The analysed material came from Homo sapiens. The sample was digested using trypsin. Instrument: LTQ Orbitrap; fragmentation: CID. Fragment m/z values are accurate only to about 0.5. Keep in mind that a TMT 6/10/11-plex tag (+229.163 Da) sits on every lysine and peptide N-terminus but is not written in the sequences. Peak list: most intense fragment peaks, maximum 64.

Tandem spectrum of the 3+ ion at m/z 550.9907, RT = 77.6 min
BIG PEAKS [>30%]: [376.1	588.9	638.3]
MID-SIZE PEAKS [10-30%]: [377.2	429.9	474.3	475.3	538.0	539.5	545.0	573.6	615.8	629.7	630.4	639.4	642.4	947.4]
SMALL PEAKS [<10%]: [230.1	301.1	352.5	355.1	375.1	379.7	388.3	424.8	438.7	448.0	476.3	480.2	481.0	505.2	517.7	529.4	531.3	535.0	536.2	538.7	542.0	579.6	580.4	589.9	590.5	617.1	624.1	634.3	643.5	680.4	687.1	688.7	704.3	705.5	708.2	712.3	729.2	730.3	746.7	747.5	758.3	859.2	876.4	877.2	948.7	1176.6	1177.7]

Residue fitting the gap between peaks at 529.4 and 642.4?
Between the peaks lies a gap of 113.0, matching leucine or isoleucine (L/I), for which the residue mass is 113.1.

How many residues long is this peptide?
The peptide is 10 residues long.

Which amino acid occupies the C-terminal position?
Lysine, i.e. K.

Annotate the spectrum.
376.1 = y1, 377.2 = y1 isotope, 388.3 = y5++, 429.9 = b5-H2O++, 438.7 = b5++, 474.3 = b6++, 475.3 = y2, 476.3 = y2 isotope, 505.2 = y7++, 529.4 = b2, 531.3 = b7++, 545.0 = precursor-H2O+++, 588.9 = b8++, 629.7 = b9-H2O++ or b9-NH3++, 638.3 = b9++, 642.4 = b3, 643.5 = b3 isotope, 704.3 = y4, 758.3 = y5-NH3, 876.4 = b5, 947.4 = b6, 1176.6 = b8, 1177.7 = b8 isotope

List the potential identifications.
  LWLSFANDVK (almost certain, 99%)